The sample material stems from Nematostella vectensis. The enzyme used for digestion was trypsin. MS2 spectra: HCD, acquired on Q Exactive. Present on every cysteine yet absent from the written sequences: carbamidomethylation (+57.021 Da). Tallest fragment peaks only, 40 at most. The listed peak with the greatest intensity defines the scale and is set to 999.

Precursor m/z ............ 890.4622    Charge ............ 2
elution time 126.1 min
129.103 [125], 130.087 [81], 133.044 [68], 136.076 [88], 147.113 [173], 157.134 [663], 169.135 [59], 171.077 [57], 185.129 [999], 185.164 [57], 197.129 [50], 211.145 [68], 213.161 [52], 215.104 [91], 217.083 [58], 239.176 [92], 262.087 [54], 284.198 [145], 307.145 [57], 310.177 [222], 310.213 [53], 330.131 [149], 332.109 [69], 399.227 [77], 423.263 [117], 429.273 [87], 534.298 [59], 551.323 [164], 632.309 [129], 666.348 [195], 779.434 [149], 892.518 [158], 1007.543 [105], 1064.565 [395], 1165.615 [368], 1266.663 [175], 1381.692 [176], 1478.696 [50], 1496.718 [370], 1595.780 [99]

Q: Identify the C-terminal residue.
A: K = lysine.

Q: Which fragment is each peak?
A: 129.10: y1-H2O | 130.09: y1-NH3 | 136.08: imm Y | 147.11: y1 | 157.13: a2 | 185.13: b2 | 185.16: int LV-CO | 213.16: int LV | 215.10: int VD | 217.08: int DT | 284.20: b3 | 310.18: y2 | 330.13: int VDD | 332.11: int DDT | 399.23: b4 | 423.26: y3 | 534.30: y4-NH3 | 551.32: y4 | 666.35: y5 | 779.43: y6 | 892.52: y7 | 1007.54: y8 | 1064.57: y9 | 1165.62: y10 | 1266.66: y11 | 1381.69: y12 | 1478.70: y13-H2O | 1496.72: y13 | 1595.78: y14

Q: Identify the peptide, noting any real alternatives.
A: ALVDDTTGDLLDQLYK (99%)

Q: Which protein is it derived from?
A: Tumor necrosis factor alpha-induced protein 8-like protein (NEMVEDRAFT_v1g189527, A7SGA8), residues 31 to 46.